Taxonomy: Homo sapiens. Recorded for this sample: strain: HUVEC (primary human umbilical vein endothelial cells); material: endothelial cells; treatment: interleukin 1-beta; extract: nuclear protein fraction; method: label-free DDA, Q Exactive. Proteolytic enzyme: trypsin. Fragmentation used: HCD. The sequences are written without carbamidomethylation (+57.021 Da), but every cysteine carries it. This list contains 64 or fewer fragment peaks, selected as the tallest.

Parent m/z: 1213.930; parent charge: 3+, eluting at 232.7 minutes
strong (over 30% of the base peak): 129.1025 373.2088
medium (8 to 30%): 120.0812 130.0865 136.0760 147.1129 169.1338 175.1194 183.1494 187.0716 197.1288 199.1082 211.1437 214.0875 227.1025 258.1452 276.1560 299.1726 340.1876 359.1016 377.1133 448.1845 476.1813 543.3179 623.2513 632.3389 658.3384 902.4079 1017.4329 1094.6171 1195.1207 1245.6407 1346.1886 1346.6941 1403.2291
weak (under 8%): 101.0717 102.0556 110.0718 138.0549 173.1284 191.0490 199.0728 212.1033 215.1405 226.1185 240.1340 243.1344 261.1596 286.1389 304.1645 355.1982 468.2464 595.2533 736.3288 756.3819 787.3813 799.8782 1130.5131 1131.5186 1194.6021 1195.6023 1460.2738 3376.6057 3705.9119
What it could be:
1) (+43.01)-CSEGVFLLTTTPRPVIVEPLEQLDDEDGLPEK | probable
Elemental formula: C159H255N39O56S; Calculated mass: 3638.8026 Da; Share of listed intensity explained: 48%; Cleavages seen: 11 of 31; Observed mass: 3638.768 Da
Fragment matches: 373.2088: y3, 129.1025: y1-18, 120.0812: immonium F, 543.3179: y5, 147.1129: y1, 258.1452: y2-18, 1346.6941: y24(2+) isotope, 1017.4329: y9, 902.4079: y8, 658.3384: y6, 276.1560: y2, 130.0865: y1-17, 340.1876: internal-EPL, 1346.1886: y24(2+), 1131.5186: y10 isotope, 468.2464: internal-PLEQ, 1130.5131: y10, 304.1645: internal-GVF, 102.0556: immonium E, 101.0717: immonium Q, 787.3813: y7, 355.1982: y3-18, 286.1389: internal-EGV, 1194.6021: y21(2+)